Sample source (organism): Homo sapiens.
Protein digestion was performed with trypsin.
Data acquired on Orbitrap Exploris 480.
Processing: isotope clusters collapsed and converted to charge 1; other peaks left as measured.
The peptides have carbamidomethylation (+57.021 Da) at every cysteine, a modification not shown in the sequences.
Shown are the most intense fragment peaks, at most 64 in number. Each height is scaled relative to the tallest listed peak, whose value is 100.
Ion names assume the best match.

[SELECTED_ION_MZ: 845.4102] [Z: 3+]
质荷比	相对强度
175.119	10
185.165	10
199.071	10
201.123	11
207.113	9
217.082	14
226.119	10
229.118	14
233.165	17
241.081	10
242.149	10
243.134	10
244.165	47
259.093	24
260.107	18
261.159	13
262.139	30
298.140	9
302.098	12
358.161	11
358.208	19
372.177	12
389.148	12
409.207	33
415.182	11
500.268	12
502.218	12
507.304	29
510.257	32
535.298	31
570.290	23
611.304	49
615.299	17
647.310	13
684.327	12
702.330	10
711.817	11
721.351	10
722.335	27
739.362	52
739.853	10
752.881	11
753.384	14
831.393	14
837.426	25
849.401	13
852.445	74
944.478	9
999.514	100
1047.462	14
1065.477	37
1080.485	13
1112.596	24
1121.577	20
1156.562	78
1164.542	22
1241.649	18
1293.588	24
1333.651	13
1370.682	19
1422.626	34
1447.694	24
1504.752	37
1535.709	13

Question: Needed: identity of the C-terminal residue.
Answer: K, that is, lysine.

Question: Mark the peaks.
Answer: {"199.07": "internal SE-18", "201.12": "internal LS", "217.08": "internal SE", "226.12": "b2-18", "229.12": "internal EV", "233.17": "internal LF-28", "241.08": "internal EE-18", "242.15": "internal LQ", "243.13": "internal EL", "259.09": "internal EE", "261.16": "internal LF", "262.14": "y2", "358.16": "internal EVE", "372.18": "internal EEL", "409.21": "y3", "500.27": "internal KEEL", "502.22": "b4", "510.26": "y4", "611.30": "y5", "615.30": "b5", "702.33": "b6", "711.82": "b12^2", "721.35": "y6-18", "722.34": "y6-17", "739.36": "y6", "831.39": "b7-18", "849.40": "b7", "852.45": "y7", "999.51": "y8", "1047.46": "b9-18", "1065.48": "b9", "1112.60": "y9", "1164.54": "b10", "1241.65": "y10", "1293.59": "b11", "1370.68": "y11", "1422.63": "b12", "1535.71": "b13"}

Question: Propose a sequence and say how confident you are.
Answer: DKEELSFSEVEELFLQTTFDK, high, 99%

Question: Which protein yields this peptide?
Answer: Serine-protein kinase ATM (ATM, Q13315), residues 639 to 659.

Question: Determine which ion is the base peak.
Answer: At m/z 999.514: y8, corresponding to the last 8 residues (FLQTTFDK), charge 1+.

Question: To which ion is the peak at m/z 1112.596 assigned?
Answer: m/z 1112.596 corresponds to y9, i.e. the last 9 residues (LFLQTTFDK), charge 1+.

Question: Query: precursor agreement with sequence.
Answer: Compared with the calculated m/z (845.4110), the error amounts to -1.0 ppm.